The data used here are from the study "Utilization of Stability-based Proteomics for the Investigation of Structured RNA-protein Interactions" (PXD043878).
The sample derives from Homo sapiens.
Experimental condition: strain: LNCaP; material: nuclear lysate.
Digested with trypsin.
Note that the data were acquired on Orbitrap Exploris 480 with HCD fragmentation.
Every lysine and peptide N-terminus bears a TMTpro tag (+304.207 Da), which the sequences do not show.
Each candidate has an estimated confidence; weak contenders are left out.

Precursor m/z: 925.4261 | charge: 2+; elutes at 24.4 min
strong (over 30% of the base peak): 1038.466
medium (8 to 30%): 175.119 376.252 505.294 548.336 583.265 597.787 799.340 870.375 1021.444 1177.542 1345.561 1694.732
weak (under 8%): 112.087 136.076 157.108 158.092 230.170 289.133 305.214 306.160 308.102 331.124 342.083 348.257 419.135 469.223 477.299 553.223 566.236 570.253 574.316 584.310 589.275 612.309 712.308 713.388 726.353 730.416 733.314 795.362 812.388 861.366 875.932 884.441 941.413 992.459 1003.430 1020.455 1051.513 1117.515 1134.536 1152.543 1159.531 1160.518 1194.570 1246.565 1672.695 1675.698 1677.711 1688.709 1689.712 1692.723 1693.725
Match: AEC(triox)RPAASENYMR - 0.90
Modified residues: trioxidation on C3
Precursor mass error: -2.3 ppm
Share of listed intensity explained: 72%
Cleavages seen: 12 of 12
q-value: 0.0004
Species: Homo sapiens
Measured neutral mass: 1848.838 Da
Stretches of unproven order: none
What each peak is:
| m/z | ion |
|---|---|
| 175.119 | y1 |
| 306.160 | y2 |
| 469.223 | y3 |
| 583.265 | y4 |
| 712.308 | y5 |
| 799.340 | y6 |
| 870.375 | y7 |
| 941.413 | y8 |
| 1038.466 | y9 |
| 1194.570 | y10 |
| 597.787 | y10^2 |
| 1345.561 | y11 |
| 376.252 | b1 |
| 505.294 | b2 |
| 812.388 | b4 |
| 1051.513 | b7 |
| 157.108 | y1-H2O |
| 158.092 | y1-NH3 |
| 289.133 | y2-NH3 |
| 566.236 | y4-NH3 |
| 1020.455 | y9-H2O |
| 1021.444 | y9-NH3 |
| 1177.542 | y10-NH3 |
| 589.275 | y10-NH3^2 |
| 795.362 | b4-NH3 |
| 348.257 | a1 |
| 477.299 | a2 |
| 308.102 | internal C(triox)R |
| 331.124 | internal SEN |
| 570.253 | internal PAASEN |
| 112.087 | imm R-NH3 |
| 136.076 | imm Y |
| 305.214 | tag ion |